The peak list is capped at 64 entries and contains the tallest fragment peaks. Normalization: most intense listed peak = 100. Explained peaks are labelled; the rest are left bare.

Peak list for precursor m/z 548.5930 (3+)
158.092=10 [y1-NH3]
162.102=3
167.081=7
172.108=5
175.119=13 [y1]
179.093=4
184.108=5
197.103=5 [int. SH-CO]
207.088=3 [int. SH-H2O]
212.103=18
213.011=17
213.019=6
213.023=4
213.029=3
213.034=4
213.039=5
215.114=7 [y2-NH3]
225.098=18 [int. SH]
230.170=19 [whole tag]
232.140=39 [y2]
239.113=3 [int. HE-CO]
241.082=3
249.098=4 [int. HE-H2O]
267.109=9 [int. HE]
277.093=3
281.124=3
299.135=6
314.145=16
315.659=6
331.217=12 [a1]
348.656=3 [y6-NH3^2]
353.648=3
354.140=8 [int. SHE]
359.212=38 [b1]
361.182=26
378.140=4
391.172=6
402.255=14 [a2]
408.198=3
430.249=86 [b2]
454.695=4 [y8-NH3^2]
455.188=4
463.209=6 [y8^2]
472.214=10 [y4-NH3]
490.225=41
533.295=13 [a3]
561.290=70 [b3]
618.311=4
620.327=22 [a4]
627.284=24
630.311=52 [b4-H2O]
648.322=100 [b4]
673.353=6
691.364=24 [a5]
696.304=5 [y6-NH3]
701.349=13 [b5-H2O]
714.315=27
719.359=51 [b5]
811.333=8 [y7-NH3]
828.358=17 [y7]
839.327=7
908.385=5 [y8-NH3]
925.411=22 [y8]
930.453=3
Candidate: [+229.1629]-EAMSAPDSHEQGR (fairly confident)
Molecular formula: C63[13C]4H107N20[15N]O25S; Monoisotopic mass: 1642.7572 Da; Neutral mass: 1642.757 Da

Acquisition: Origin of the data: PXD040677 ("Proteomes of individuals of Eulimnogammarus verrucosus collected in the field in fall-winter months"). Whole animals ground in liquid nitrogen, SDS lysis, SP3 reduction, alkylation, trypsin digestion and TMT 10-plex labelling; nano-UPLC C18 reversed-phase 150 min gradient, Q Exactive HF, HCD; MaxQuant processing. Recorded for this sample: organism: Eulimnogammarus verrucosus; material: whole body; setting: lake littoral, field collected. Proteins were subjected to digestion with trypsin. The peptides were measured on Q Exactive HF. Peaks come from MaxQuant's processed lists, in which most multiply charged fragments are given as 1+.